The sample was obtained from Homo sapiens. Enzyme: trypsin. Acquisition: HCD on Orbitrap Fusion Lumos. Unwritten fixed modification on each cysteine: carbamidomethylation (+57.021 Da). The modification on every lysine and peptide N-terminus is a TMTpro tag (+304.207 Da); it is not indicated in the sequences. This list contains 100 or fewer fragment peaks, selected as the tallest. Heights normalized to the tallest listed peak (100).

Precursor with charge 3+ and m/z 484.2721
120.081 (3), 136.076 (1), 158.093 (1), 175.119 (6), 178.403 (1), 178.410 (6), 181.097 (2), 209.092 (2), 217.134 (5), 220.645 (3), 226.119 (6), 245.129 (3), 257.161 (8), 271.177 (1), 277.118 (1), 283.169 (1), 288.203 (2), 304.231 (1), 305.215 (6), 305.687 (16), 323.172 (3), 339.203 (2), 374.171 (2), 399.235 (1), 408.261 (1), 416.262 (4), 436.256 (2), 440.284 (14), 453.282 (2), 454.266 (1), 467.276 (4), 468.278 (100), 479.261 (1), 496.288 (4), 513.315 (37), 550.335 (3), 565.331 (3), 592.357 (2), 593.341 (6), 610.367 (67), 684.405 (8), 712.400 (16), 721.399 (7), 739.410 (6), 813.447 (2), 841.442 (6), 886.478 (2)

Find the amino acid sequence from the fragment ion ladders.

For the precursor at m/z 484.2721 in charge state 3+, the neutral mass is 1449.794 Da.

y series, C-terminal residue first, counted from water plus a proton (19.018):
y1 175.119: +156.101 = R
y2 288.203: +113.084 = L/I
y3 416.262: +128.059 = Q
y4 513.315: +97.053 = P
y5 610.367: +97.052 = P
y6 739.410: +129.043 = E
y7 886.478: +147.068 = F
Intact peptide (MH+) less the final y ion: 564.32 = perhaps L/I + M(+15.99), or P + Y, after taking off the terminal +304.21 (order unknown)

b series, N-terminal end first, starting from the mass of a proton (1.007):
b1 468.278: +467.271 = Y with the terminal +304.21
b2 565.331: +97.053 = P
b3 712.400: +147.069 = F
b4 841.442: +129.042 = E

Peptide: YPFEPPQIR | calculated mass: 1449.794 Da. The mass differences alone cannot distinguish L from I.

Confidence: 99%
Assigned peaks:
120.081: imm F
136.076: imm Y
158.093: y1-NH3
175.119: y1
217.134: int(PF-CO)
226.119: int(PQ)
245.129: int(PF)
257.161: y4²⁺
271.177: y2-NH3
277.118: int(FE)
288.203: y2
305.215: cleaved tag
305.687: y5²⁺
323.172: int(PPQ)
339.203: int(PQI)
374.171: int(PFE)
399.235: y3-NH3
416.262: y3
436.256: int(PPQI)
440.284: a1
468.278: b1
496.288: y4-NH3
513.315: y4
565.331: b2
593.341: y5-NH3
610.367: y5
684.405: a3
712.400: b3
721.399: y6-H2O
739.410: y6
813.447: a4
841.442: b4
886.478: y7